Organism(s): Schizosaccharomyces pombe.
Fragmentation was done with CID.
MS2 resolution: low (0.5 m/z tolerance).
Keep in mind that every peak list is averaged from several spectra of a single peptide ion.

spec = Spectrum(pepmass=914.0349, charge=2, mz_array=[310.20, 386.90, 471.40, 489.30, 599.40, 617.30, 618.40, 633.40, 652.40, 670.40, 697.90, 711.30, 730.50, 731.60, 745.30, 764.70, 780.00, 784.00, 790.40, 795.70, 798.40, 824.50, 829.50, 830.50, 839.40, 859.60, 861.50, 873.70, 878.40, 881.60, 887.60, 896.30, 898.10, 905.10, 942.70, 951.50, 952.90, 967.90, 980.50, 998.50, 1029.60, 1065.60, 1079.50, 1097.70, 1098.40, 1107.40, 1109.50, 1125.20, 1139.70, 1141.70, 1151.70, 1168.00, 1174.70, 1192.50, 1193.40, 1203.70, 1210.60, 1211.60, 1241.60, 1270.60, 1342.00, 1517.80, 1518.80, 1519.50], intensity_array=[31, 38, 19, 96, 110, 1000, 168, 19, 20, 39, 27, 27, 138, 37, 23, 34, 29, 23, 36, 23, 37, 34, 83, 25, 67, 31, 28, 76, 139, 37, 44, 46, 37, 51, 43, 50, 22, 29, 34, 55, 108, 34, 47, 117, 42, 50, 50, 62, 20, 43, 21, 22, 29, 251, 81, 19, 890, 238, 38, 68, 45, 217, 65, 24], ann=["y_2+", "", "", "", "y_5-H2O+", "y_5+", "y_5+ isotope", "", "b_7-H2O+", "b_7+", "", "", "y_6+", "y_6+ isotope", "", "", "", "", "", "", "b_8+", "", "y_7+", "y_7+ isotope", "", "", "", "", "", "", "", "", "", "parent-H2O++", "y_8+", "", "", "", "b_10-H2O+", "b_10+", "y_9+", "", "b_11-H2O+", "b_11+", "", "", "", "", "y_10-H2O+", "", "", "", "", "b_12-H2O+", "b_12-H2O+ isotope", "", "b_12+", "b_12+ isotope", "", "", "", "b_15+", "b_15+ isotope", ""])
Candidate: TPSSLAIQSLVIPPIYK (prob. 0.99)
Mods: none
Explained intensity: 71%
Backbone bonds with an ion: 7 of 16
Protein: ATP-dependent rRNA helicase spb4 (spb4, O74764)
Protein's organism: Schizosaccharomyces pombe
Order not shown by the fragments: T1-I7, P13-I15, Y16-K17